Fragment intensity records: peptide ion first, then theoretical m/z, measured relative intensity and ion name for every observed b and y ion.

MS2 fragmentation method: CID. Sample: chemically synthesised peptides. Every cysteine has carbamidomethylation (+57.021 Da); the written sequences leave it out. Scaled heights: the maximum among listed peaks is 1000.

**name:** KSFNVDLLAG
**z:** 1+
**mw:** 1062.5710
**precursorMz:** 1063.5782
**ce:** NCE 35
| ProductMz | int | Ion |
| :--- | :--- | :--- |
| 477.246 | 20 | b4 |
| 576.314 | 130 | b5 |
| 691.341 | 260 | b6 |
| 804.425 | 310 | b7 |
| 917.509 | 980 | b8 |
| 935.483 | 10 | y9 |
| 988.546 | 1000 | b9 |

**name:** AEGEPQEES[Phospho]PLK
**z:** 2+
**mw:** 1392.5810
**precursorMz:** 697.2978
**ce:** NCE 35
| ProductMz | int | Ion |
| :--- | :--- | :--- |
| 201.087 | 40 | b2 |
| 258.108 | 60 | b3 |
| 260.197 | 10 | y2 |
| 357.250 | 40 | y3 |
| 387.151 | 200 | b4 |
| 455.700 | 40 | y7²⁺ |
| 484.204 | 10 | b5 |
| 504.226 | 350 | y8²⁺ |
| 524.248 | 90 | y4 |
| 568.747 | 50 | y9²⁺ |
| 597.258 | 130 | y10²⁺ |
| 612.262 | 70 | b6 |
| 653.291 | 80 | y5 |
| 661.779 | 70 | y11²⁺ |
| 741.305 | 30 | b7 |
| 782.333 | 40 | y6 |
| 870.348 | 50 | b8 |
| 910.392 | 40 | y7 |
| 1007.445 | 1000 | y8 |
| 1037.346 | 10 | b9 |
| 1193.509 | 140 | y10 |
| 1247.483 | 40 | b11 |

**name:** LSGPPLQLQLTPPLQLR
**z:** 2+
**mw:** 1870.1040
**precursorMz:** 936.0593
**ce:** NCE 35
| ProductMz | int | Ion |
| :--- | :--- | :--- |
| 416.262 | 20 | y3 |
| 565.334 | 20 | b6 |
| 626.398 | 30 | y5 |
| 693.393 | 40 | b7 |
| 723.451 | 1000 | y6 |
| 806.477 | 50 | b8 |
| 807.490 | 200 | y14²⁺ |
| 824.499 | 190 | y7 |
| 836.001 | 150 | y15²⁺ |
| 879.517 | 20 | y16²⁺ |
| 1047.620 | 100 | b10 |
| 1065.641 | 130 | y9 |
| 1148.667 | 340 | b11 |
| 1178.726 | 130 | y10 |
| 1245.720 | 10 | b12 |
| 1306.784 | 80 | y11 |
| 1455.857 | 20 | b14 |
| 1516.921 | 20 | y13 |
| 1583.916 | 20 | b15 |
| 1697.000 | 20 | b16 |

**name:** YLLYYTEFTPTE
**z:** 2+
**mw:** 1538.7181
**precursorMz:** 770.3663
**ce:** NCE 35
| ProductMz | int | Ion |
| :--- | :--- | :--- |
| 249.108 | 160 | y2 |
| 277.155 | 130 | b2 |
| 346.161 | 1000 | y3 |
| 390.239 | 140 | b3 |
| 447.209 | 560 | y4 |
| 553.302 | 270 | b4 |
| 594.277 | 150 | y5 |
| 716.365 | 830 | b5 |
| 723.320 | 720 | y6 |
| 817.413 | 590 | b6 |
| 824.367 | 880 | y7 |
| 946.456 | 180 | b7 |
| 987.431 | 330 | y8 |
| 1093.524 | 530 | b8 |
| 1150.494 | 300 | y9 |
| 1194.572 | 970 | b9 |
| 1263.578 | 10 | y10 |
| 1392.672 | 70 | b11 |

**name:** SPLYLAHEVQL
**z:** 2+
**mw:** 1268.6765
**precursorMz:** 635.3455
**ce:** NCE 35
| ProductMz | int | Ion |
| :--- | :--- | :--- |
| 260.160 | 70 | y2 |
| 298.176 | 20 | b3 |
| 456.235 | 20 | b8²⁺ |
| 461.239 | 30 | b4 |
| 488.271 | 20 | y4 |
| 505.769 | 110 | b9²⁺ |
| 543.303 | 20 | y9²⁺ |
| 569.798 | 1000 | b10²⁺ |
| 574.324 | 30 | b5 |
| 591.830 | 20 | y10²⁺ |
| 625.330 | 20 | y5 |
| 645.361 | 10 | b6 |
| 696.367 | 40 | y6 |
| 782.420 | 20 | b7 |
| 809.452 | 50 | y7 |
| 911.462 | 30 | b8 |
| 972.515 | 30 | y8 |
| 1010.531 | 410 | b9 |
| 1138.589 | 40 | b10 |

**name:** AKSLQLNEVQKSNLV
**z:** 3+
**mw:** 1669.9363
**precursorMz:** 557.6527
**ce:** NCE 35
| ProductMz | int | Ion |
| :--- | :--- | :--- |
| 200.139 | 11 | b2 |
| 231.170 | 22 | y2 |
| 344.703 | 22 | y6²⁺ |
| 394.237 | 44 | y7²⁺ |
| 400.255 | 11 | b4 |
| 442.745 | 89 | b8²⁺ |
| 492.280 | 100 | b9²⁺ |
| 515.780 | 44 | y9²⁺ |
| 528.314 | 44 | b5 |
| 572.322 | 44 | y10²⁺ |
| 620.356 | 33 | b11²⁺ |
| 636.351 | 22 | y11²⁺ |
| 641.398 | 44 | b6 |
| 663.872 | 33 | b12²⁺ |
| 688.399 | 278 | y6 |
| 720.894 | 433 | b13²⁺ |
| 736.409 | 11 | y13²⁺ |
| 755.441 | 22 | b7 |
| 777.436 | 1000 | b14²⁺ |
| 787.467 | 56 | y7 |
| 884.484 | 67 | b8 |
| 983.552 | 22 | b9 |

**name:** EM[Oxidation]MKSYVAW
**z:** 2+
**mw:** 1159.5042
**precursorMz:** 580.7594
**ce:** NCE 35
| ProductMz | int | Ion |
| :--- | :--- | :--- |
| 205.097 | 931 | y1 |
| 276.134 | 1000 | y2 |
| 277.085 | 172 | b2 |
| 375.203 | 138 | y3 |
| 393.662 | 34 | b6²⁺ |
| 442.720 | 69 | y7²⁺ |
| 478.714 | 414 | b8²⁺ |
| 516.238 | 172 | y8²⁺ |
| 536.221 | 138 | b4 |
| 538.266 | 34 | y4 |
| 625.298 | 138 | y5 |
| 753.393 | 69 | y6 |
| 786.316 | 69 | b6 |
| 884.433 | 138 | y7 |
| 885.384 | 414 | b7 |
| 956.422 | 793 | b8 |

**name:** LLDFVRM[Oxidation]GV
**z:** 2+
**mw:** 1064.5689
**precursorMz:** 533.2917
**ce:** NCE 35
| ProductMz | int | Ion |
| :--- | :--- | :--- |
| 227.175 | 220 | b2 |
| 322.143 | 50 | y3 |
| 342.202 | 170 | b3 |
| 362.694 | 20 | y6²⁺ |
| 420.208 | 60 | y7²⁺ |
| 446.241 | 40 | b7²⁺ |
| 474.752 | 200 | b8²⁺ |
| 476.750 | 50 | y8²⁺ |
| 478.244 | 370 | y4 |
| 489.271 | 80 | b4 |
| 577.313 | 210 | y5 |
| 588.339 | 130 | b5 |
| 724.381 | 240 | y6 |
| 744.440 | 80 | b6 |
| 839.408 | 1000 | y7 |
| 891.476 | 30 | b7 |
| 948.497 | 10 | b8 |
| 952.492 | 30 | y8 |

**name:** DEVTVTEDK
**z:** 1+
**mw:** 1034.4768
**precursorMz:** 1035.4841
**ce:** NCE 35
| ProductMz | int | Ion |
| :--- | :--- | :--- |
| 344.145 | 110 | b3 |
| 391.182 | 90 | y3 |
| 445.193 | 240 | b4 |
| 492.230 | 1000 | y4 |
| 544.261 | 70 | b5 |
| 591.298 | 360 | y5 |
| 645.309 | 190 | b6 |
| 692.346 | 680 | y6 |
| 774.352 | 120 | b7 |
| 791.415 | 720 | y7 |
| 889.379 | 170 | b8 |
| 920.457 | 880 | y8 |